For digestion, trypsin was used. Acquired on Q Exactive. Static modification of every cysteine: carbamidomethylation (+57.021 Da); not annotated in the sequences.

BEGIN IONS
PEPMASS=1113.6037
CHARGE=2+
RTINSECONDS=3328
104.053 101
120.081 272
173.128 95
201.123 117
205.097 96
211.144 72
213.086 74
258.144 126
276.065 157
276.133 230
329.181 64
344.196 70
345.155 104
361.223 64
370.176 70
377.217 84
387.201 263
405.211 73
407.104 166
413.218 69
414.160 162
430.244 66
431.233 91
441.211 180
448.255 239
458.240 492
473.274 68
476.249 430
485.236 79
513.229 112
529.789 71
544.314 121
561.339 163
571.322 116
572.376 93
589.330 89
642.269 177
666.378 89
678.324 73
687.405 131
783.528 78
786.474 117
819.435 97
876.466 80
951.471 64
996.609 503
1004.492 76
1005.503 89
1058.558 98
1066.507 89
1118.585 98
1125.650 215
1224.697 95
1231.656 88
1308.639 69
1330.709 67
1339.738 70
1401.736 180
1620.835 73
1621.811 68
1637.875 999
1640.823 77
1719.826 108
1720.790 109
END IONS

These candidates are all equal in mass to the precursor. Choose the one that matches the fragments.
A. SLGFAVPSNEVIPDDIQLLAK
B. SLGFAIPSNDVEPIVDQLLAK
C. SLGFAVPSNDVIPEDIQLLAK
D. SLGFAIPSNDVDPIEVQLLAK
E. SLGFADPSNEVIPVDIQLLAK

B
b and y ions that find a matching peak: 7 for A, 14 for B, 5 for C, 11 for D and 6 for E.

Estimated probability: 99%
Annotation: imm(F) 120.081, a2+ 173.128, b2+ 201.123, internal-GF 205.097, internal-IP 211.144, b3+ 258.144, internal-GFA 276.133, a4+ 377.217, b4-H2O+ 387.201, b4+ 405.211, internal-PSND 414.160, a5+ 448.255, b5-H2O+ 458.240, b5+ 476.249, internal-PSNDV 513.229, a6+ 561.339, b6-H2O+ 571.322, y5+ 572.376, b6+ 589.330, internal-PSNDVE 642.269, internal-PIVDQL 666.378, y6+ 687.405, y7+ 786.474, y15++ 819.435, y9+ 996.609, y10+ 1125.650, y11+ 1224.697, y12+ 1339.738, y15-NH3+ 1620.835, y15+ 1637.875